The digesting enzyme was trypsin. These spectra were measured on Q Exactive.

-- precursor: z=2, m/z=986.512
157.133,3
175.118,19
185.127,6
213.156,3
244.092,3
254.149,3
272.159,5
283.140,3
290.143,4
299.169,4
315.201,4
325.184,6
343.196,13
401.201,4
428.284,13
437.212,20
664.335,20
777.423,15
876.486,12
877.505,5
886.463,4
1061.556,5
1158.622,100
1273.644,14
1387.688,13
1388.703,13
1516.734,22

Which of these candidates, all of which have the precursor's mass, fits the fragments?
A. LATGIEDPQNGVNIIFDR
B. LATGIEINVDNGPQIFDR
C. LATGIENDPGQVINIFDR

LATGIENDPGQVINIFDR, choice C.

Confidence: confident
Assigned peaks:
157.13: a2
175.12: y1
185.13: b2
213.16: int(VI)
244.09: int(EN)
254.15: int(TGI-H2O)
272.16: int(TGI)
283.14: int(PGQ)
290.14: y2
315.20: a4
325.18: b4-H2O
343.20: b4
401.20: int(TGIE)
437.21: y3
664.34: y5
777.42: y6
876.49: y7
1061.56: y9
1158.62: y10
1273.64: y11
1387.69: y12
1388.70: y12 13C
1516.73: y13